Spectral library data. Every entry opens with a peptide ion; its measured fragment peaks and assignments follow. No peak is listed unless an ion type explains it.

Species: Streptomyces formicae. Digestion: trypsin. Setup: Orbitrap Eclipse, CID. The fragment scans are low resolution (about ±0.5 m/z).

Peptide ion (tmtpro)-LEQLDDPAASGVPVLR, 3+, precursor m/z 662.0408
[1018.53, 28] "b6";
[799.52, 10] "b13^2";
[798.44, 10] "y8";
[750.90, 54] "b12^2";
[728.48, 16] "y7 iso1";
[727.49, 30] "y7";
[701.34, 8] "b11^2";
[675.38, 7] "b3";
[673.33, 9] "b10^2";
[640.43, 38] "y6";
[629.31, 45] "b9^2";
[593.82, 26] "b8^2";
[583.46, 11] "y5";
[547.34, 7] "b2";
[485.31, 26] "y4 iso1";
[484.33, 100] "y4";
[483.74, 23] "y10^2";
[418.25, 6] "b1"
Confidence: 99%

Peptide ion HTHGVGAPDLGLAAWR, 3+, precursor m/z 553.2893
[998.50, 21] "y9";
[872.43, 12] "b9";
[786.53, 11] "y7";
[674.38, 21] "y6 iso1";
[673.39, 78] "y6";
[661.33, 13] "b7 iso1";
[660.35, 58] "b7";
[649.35, 22] "b14^2";
[616.36, 31] "y5";
[614.29, 21] "b13^2";
[604.37, 24] "y12-H2O^2";
[578.30, 64] "b12^2";
[535.42, 21] "y10^2";
[532.32, 17] "b5";
[521.98, 100] "b11^2";
[503.28, 78] "y4";
[499.77, 98] "y9^2";
[493.23, 74] "b10^2";
[451.36, 58] "y8^2";
[436.65, 51] "b9^2";
[432.22, 47] "y3";
[361.17, 19] "y2";
[330.64, 23] "b7^2";
[295.15, 9] "b6^2"
Confidence: 99%